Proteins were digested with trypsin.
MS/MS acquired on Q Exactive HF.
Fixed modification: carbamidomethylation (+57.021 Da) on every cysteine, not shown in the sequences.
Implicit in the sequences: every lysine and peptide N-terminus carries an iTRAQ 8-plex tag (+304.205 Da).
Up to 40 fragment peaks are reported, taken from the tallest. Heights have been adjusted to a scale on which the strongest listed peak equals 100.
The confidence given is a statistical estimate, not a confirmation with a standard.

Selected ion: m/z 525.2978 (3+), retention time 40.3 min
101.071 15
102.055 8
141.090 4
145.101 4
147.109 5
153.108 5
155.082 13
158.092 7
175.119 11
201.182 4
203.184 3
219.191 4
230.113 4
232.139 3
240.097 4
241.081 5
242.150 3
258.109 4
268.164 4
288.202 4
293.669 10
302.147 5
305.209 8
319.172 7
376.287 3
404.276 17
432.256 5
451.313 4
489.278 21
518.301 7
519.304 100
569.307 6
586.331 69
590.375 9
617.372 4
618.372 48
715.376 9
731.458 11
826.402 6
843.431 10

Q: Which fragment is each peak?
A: 101.071: Q immonium, 102.055: E immonium, 155.082: internal-PG, 158.092: y1-NH3, 175.119: y1, 230.113: internal-QE-CO, 232.139: y2, 240.097: internal-QE-H2O, 242.150: internal-IQ, 258.109: internal-QE, 268.164: internal-PGL, 293.669: y6^2, 302.147: y3-NH3, 319.172: y3, 376.287: a1, 404.276: b1, 432.256: y4, 489.278: y5, 519.304: b2, 569.307: y6-NH3, 586.331: y6, 590.375: a3, 618.372: b3, 715.376: y7, 731.458: b4, 826.402: y8-NH3, 843.431: y8

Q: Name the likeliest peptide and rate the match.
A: VDVIQEPGLSGR 99%

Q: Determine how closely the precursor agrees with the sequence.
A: With a calculated m/z of 525.2999, the error comes to -4.0 ppm.

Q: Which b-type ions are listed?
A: b1, b2, b3 and b4.

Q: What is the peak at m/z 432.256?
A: The peak at m/z 432.256 comes from y4, that is, the last 4 residues (LSGR), charge 1+.

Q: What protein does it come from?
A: Thioredoxin related transmembrane protein 4 (TMX4, A0A452DY40), residues 92 to 103 (shared; other genes: 3).